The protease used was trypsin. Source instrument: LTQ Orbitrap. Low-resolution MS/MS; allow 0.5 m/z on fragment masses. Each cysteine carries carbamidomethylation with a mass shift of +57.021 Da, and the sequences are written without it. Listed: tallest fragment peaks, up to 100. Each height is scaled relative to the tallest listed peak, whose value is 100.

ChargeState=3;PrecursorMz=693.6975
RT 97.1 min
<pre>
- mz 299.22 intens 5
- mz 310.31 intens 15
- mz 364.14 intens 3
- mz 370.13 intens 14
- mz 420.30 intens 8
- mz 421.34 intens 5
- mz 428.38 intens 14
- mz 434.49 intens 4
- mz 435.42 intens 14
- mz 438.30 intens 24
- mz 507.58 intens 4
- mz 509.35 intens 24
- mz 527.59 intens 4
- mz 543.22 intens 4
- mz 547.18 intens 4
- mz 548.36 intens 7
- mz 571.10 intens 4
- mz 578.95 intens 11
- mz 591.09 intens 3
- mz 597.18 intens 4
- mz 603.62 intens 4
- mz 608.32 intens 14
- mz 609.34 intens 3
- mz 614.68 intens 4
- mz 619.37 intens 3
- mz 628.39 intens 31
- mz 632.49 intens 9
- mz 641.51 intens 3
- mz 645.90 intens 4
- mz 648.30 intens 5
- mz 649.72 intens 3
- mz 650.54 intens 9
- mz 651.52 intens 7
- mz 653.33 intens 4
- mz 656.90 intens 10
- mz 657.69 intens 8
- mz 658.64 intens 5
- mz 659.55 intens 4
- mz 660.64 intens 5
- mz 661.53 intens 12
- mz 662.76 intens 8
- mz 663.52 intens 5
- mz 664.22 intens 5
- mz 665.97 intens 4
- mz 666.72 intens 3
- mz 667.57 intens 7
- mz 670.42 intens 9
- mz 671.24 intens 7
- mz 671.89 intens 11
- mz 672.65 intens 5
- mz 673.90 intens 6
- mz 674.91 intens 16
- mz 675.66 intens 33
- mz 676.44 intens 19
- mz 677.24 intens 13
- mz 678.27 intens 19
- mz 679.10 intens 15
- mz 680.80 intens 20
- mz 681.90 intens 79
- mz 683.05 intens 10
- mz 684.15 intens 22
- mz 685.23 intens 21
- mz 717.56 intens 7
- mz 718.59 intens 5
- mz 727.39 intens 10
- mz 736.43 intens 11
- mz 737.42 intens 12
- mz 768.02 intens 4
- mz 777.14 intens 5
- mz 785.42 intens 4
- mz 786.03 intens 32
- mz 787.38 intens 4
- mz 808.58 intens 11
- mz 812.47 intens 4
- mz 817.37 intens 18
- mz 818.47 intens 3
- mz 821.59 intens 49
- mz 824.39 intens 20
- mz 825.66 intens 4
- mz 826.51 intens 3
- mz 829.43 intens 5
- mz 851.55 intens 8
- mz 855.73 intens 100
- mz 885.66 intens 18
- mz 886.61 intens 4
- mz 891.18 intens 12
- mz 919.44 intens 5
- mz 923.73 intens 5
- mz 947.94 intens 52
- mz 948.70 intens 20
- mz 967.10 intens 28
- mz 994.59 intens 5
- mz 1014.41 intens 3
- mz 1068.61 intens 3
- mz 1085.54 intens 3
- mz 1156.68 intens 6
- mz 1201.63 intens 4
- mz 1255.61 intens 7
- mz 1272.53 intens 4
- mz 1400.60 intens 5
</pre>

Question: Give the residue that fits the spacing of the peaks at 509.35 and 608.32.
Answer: Measured gap 98.97 versus residue mass 99.07: a match to valine (V).

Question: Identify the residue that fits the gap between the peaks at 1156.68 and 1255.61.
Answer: A gap of 98.93 fits valine (V), residue mass 99.07.

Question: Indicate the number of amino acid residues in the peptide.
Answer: Number of residues: 20.

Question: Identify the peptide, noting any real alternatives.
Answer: AINAPPSTVYAAVSEVAQYK
Confidence: firm, 99%

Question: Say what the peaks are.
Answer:
299.22 b3
310.31 y2
370.13 b4
438.30 y3
509.35 y4
578.95 b12 2+
608.32 y5
609.34 y5 iso1
628.39 b13 2+
671.89 b14 2+
727.39 b15-H2O 2+
736.43 b15 2+
737.42 y6
786.03 b16 2+
821.59 b17 2+
824.39 y7
851.55 b9
855.73 y16 2+
885.66 b18 2+
891.18 y17 2+
947.94 y18 2+
967.10 b19 2+
994.59 y9
1085.54 b11
1156.68 b12
1255.61 b13

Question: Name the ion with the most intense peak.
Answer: It is y16 2+ at m/z 855.73: the last 16 residues (PPSTVYAAVSEVAQYK), charge 2+.

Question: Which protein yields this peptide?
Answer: Coenzyme Q-binding protein COQ10, mitochondrial (COQ10, Q08058), residues 51 to 70.

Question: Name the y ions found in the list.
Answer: y2, y3, y4, y5, y6, y7, y9, y16, y17 and y18.

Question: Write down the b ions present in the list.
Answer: b3, b4, b9, b11, b12, b13, b14, b15, b16, b17, b18 and b19.